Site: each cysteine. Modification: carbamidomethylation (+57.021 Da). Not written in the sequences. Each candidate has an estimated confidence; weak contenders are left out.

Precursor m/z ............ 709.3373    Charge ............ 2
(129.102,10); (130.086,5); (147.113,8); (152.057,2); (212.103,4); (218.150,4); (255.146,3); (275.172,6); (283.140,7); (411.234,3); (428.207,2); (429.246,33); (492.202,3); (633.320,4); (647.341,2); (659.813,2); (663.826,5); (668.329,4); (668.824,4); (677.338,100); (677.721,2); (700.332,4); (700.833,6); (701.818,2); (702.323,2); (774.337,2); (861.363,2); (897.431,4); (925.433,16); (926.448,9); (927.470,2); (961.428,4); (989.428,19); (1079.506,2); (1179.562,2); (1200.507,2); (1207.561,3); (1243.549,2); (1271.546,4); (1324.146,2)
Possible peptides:
1) GMM[Oxidation]RPNASQPGGAK - 0.55
2) GM[Oxidation]MRPNASQPGGAK - 0.40
Same sequence; the site is what is uncertain.
Species: Homo sapiens
Fragment annotation for the first candidate: 147.11: y1, 218.15: y2, 275.17: y3, 429.25: y5, 492.20: b4, 774.34: b7, 861.36: b8, 989.43: b9, 1200.51: b12, 1271.55: b13, 129.10: y1-H2O, 130.09: y1-NH3, 428.21: b4-CH4SO, 925.43: b9-CH4SO, 1079.51: b11-CH4SO, 1207.56: b13-CH4SO, 961.43: a9, 677.34: precursor-CH4SO^2, 700.33: precursor-H2O^2, 700.83: precursor-NH3^2, 212.10: internal-PGG, 283.14: internal-PNA

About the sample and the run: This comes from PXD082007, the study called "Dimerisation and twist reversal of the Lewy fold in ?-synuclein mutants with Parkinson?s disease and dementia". The sample originates from Homo sapiens. Digestion of the proteins employed trypsin. The peptide ions were fragmented by HCD.